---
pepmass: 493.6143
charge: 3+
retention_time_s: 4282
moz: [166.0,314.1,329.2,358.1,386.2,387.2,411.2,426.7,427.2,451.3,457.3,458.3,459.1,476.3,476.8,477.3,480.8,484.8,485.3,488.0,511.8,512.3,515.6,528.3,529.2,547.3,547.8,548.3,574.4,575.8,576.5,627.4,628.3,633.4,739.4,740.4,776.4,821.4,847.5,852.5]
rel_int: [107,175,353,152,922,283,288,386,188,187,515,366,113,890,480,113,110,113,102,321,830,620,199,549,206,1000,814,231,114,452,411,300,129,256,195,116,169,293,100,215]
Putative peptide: [TMTpro]-FTDAIVAAGGPR
Confidence in the match: 0.99
Mods: a TMTpro tag on the N-terminus; Calculated monoisotopic mass: 1477.8214 Da; Precursor mass error: -0.2 ppm; Matched intensity: 55%; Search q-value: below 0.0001; Source protein: Putative large secreted protein (KY5_1825, A0A291Q5T2); Position in protein: 370-381; Taxon: Streptomyces formicae; Stretches of unproven order: F1-A4, G10-R12
Assignments:
314.1  y7++
329.2  y3
386.2  y4
387.2  y4 M+1
457.3  y5
476.3  b6++
488.0  precursor-H2O+++
511.8  b7++
528.3  y6
529.2  y6 M+1
547.3  b8++
575.8  b9++
627.4  y7
628.3  y7 M+1
739.4  b4
852.5  b5

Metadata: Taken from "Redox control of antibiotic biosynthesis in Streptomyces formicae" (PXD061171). The origin of the sample is Streptomyces formicae. Sample details: material: whole-cell biomass; medium: SFM agar; time: 5 days growth. Digestion enzyme: trypsin. Note that the data were acquired on Orbitrap Eclipse with CID fragmentation. Fragment m/z values are accurate only to about 0.5.